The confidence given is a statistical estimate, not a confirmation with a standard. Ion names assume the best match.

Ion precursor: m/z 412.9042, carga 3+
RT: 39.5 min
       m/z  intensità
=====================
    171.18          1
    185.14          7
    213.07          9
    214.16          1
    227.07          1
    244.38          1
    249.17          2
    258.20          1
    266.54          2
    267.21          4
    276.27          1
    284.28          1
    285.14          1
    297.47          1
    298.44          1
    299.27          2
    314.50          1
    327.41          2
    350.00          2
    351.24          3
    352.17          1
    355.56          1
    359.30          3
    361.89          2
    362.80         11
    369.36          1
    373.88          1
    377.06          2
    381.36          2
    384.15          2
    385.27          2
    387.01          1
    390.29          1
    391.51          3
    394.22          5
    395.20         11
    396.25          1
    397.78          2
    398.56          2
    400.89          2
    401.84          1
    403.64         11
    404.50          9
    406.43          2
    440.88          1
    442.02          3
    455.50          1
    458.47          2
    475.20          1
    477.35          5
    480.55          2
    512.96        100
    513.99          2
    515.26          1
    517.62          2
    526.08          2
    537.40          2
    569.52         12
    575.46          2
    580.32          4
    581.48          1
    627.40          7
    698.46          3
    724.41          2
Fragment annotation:
y4 526.08
y6 698.46
y9++ 477.35
y10++ 512.96
y11++ 569.52
b2 213.07
y3-H2O 395.20
b9-H2O++ 403.64
a2 185.14
y3-H2O isotope 396.25
Possible peptides:
1) VLAAALGDIHEK - 99%
Mods: none
Molecular formula: C55H93N15O17
Mass error: +2.7 ppm
Bond coverage: 5 of 11
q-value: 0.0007
Neutral mass: 1235.691 Da

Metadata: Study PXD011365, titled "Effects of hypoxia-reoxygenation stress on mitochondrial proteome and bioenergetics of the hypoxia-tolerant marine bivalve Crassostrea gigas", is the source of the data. Sample organism: Magallana gigas. Recorded for this sample: material: gill mitochondria. Protease: trypsin. For these spectra the fragmentation method was CID. Fragment m/z values are accurate only to about 0.5.